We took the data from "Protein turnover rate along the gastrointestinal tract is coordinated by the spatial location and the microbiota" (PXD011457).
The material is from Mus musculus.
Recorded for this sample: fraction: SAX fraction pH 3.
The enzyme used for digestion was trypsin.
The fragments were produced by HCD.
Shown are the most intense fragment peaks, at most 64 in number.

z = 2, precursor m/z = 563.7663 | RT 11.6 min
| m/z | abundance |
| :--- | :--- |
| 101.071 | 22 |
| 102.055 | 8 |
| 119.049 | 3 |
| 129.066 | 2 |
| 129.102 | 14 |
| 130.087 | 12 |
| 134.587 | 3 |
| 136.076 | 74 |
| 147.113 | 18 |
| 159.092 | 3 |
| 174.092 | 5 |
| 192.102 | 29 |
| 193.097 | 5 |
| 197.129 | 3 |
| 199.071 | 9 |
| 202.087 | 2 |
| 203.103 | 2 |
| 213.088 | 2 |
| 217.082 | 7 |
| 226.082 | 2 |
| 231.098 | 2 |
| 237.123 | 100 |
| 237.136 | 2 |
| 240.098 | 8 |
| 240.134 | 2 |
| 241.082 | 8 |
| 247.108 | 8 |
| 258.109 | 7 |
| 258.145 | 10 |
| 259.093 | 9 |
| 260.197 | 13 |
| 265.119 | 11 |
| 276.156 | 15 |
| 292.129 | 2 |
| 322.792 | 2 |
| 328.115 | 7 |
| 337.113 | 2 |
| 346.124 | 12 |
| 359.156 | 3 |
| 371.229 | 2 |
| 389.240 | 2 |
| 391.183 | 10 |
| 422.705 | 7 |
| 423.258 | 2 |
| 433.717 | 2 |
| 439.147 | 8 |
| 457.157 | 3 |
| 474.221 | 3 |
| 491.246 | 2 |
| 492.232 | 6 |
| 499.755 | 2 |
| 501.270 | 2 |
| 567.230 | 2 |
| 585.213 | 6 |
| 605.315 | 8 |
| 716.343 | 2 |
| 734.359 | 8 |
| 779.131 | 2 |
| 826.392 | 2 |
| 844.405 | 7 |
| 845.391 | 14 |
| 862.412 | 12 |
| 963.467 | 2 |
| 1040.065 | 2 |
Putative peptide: TYQESEEIK
Match confidence: very high, 99%
Elemental formula: C48H75N11O20 | Error: -0.8 ppm | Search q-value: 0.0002 | Protein's organism: Mus musculus | Order not fixed by the main ion series: T1-Y2, S5-E6
Peak assignments:
ion	m/z
y1	147.113
y2	260.197
y3	389.240
y5	605.315
y6	734.359
y7	862.412
b2	265.119
y1-H2O	129.102
y1-NH3	130.087
y3-H2O	371.229
y6-H2O	716.343
y7-H2O	844.405
y7-NH3	845.391
y7-H2O++	422.705
b2-H2O	247.108
a2	237.123
int ES-H2O	199.071
int ES	217.082
int EE-CO	231.098
int QE-H2O	240.098
int EE-H2O	241.082
int QE	258.109
int EE	259.093
int YQ	292.129
int ESE-H2O	328.115
int ESE	346.124
imm(Q)	101.071
imm(E)	102.055
imm(Y)	136.076